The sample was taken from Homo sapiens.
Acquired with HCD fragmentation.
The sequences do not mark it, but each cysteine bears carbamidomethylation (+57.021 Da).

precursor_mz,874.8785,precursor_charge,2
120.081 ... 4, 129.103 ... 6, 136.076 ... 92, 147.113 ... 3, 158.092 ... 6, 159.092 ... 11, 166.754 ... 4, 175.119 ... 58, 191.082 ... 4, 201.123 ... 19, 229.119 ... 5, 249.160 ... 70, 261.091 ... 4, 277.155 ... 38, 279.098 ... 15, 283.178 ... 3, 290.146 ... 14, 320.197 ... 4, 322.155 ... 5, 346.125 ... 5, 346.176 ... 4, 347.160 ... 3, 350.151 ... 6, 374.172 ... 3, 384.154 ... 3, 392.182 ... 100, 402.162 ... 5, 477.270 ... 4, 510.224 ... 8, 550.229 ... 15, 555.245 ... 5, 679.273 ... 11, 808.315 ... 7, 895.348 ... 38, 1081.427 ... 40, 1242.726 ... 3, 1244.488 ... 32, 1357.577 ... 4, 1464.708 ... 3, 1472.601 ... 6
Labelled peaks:
immonium Y: 136.076
y1-NH3: 158.092
immonium W: 159.092
y1: 175.119
internal-DI-CO: 201.123
internal-DI: 229.119
a2: 249.160
internal-EM: 261.091
b2: 277.155
internal-YD: 279.098
y2: 290.146
internal-YW-CO: 322.155
internal-SEE: 346.125
internal-YW: 350.151
b3-H2O: 374.172
b3: 392.182
y3-NH3: 402.162
y4: 550.229
internal-YDIY: 555.245
y5: 679.273
y6: 808.315
y7: 895.348
y8: 1081.427
y9: 1244.488
y10: 1357.577
y11: 1472.601
First choice: LYDIYWSEEMEDR (confidence 0.99)
Bond coverage: 10 of 12
Organism: Homo sapiens
Precursor neutral mass: 1747.742 Da